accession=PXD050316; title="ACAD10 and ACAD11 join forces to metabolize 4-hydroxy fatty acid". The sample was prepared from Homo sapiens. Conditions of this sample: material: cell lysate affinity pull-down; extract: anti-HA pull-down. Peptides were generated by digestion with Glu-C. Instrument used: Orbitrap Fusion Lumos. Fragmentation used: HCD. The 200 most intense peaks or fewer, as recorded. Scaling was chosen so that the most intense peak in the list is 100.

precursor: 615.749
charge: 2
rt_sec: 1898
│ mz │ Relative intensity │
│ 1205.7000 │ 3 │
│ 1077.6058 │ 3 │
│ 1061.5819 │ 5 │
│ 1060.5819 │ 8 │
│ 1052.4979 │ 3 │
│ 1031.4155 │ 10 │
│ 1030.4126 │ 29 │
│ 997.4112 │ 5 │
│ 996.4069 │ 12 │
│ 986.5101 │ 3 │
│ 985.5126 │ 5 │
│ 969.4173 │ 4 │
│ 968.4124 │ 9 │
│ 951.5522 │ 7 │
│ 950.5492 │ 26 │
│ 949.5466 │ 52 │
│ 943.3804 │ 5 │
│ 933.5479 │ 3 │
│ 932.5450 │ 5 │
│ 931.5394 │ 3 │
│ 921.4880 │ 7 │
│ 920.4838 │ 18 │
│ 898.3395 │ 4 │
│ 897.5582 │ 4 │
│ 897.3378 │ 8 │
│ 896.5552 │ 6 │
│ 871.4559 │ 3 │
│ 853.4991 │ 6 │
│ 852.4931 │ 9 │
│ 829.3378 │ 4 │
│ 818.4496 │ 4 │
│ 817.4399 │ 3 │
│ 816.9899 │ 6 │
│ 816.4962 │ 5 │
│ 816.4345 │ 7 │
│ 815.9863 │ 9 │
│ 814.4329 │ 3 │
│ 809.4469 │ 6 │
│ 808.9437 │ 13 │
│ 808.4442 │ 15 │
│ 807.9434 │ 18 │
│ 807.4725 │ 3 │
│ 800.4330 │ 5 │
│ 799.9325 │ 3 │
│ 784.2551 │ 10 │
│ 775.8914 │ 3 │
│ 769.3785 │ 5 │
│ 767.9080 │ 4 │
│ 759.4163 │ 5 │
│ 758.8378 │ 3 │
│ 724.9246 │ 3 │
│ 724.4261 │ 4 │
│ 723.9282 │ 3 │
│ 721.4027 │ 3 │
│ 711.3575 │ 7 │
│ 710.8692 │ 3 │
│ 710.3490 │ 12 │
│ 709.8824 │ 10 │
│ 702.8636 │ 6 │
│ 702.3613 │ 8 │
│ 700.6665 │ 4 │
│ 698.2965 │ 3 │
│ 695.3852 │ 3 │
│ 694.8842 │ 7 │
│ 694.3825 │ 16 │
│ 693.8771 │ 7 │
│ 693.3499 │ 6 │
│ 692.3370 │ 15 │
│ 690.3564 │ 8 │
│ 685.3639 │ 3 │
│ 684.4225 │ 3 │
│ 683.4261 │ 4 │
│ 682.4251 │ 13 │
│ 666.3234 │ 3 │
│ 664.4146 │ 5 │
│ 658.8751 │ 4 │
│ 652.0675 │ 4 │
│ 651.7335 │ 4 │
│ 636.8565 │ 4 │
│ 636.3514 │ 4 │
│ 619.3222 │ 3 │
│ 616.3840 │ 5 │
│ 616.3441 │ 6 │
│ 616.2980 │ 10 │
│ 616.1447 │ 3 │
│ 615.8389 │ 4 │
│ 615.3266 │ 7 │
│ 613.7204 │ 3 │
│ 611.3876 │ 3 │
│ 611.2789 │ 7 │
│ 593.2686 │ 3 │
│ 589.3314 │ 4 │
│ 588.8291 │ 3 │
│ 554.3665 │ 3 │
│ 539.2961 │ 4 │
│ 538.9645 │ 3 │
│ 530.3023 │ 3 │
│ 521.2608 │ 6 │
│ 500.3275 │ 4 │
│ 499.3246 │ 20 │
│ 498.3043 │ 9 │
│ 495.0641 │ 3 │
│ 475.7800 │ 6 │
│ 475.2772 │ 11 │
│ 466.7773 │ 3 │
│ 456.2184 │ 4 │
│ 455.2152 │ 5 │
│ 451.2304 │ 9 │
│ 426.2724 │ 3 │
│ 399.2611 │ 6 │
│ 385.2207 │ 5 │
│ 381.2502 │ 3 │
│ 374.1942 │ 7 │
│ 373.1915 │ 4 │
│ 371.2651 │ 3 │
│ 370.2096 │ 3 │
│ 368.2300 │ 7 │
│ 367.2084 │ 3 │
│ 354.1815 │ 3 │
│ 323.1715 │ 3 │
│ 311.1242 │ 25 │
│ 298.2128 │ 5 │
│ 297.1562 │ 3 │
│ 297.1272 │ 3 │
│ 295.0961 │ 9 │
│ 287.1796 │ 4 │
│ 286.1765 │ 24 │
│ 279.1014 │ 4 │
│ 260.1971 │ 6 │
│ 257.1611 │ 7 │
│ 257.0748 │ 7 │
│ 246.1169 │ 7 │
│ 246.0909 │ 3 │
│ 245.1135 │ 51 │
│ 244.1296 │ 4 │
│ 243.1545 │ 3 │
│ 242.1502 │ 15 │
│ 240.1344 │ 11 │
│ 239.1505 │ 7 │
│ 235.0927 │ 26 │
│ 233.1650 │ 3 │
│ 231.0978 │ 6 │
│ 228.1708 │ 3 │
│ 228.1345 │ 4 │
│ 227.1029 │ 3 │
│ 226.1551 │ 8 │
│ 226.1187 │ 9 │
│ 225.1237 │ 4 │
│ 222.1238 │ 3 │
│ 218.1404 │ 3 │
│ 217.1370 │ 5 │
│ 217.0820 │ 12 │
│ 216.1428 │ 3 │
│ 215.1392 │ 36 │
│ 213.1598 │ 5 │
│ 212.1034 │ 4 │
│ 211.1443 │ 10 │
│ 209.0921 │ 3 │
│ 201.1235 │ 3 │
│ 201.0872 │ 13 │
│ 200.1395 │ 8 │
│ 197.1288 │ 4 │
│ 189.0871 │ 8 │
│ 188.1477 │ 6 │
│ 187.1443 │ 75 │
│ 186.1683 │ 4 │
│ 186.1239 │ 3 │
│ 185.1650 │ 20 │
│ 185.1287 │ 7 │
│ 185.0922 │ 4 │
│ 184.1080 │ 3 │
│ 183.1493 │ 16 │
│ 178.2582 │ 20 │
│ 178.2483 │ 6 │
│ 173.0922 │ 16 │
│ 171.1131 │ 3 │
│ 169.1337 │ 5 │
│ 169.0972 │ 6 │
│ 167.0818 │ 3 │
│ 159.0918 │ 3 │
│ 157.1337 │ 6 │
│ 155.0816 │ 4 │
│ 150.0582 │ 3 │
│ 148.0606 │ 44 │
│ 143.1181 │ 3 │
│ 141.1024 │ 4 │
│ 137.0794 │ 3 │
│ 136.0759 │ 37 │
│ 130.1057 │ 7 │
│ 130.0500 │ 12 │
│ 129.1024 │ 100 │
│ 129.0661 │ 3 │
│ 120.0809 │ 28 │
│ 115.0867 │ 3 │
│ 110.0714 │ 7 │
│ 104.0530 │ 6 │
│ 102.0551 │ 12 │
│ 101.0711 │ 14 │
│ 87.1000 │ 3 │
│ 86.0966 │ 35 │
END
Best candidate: AESNMNDLVSE plus a sodium ion in place of a proton (+21.982 Da), site not determined
Confidence: 90%
Precursor neutral mass: 1229.483 Da
Identified fragments: 86.10 -> imm. L/I, 87.10 -> imm. L/I isotope, 102.06 -> imm. E, 104.05 -> imm. M, 130.05 -> y1-H2O, 148.06 -> y1, 173.09 -> a2, 201.09 -> b2, 217.08 -> y2-H2O, 235.09 -> y2, 698.30 -> y6, 784.26 -> b7, 829.34 -> y7, 897.34 -> b8, 898.34 -> b8 isotope, 943.38 -> y8, 968.41 -> a9, 969.42 -> a9 isotope, 996.41 -> b9, 997.41 -> b9 isotope, 1030.41 -> y9, 1031.42 -> y9 isotope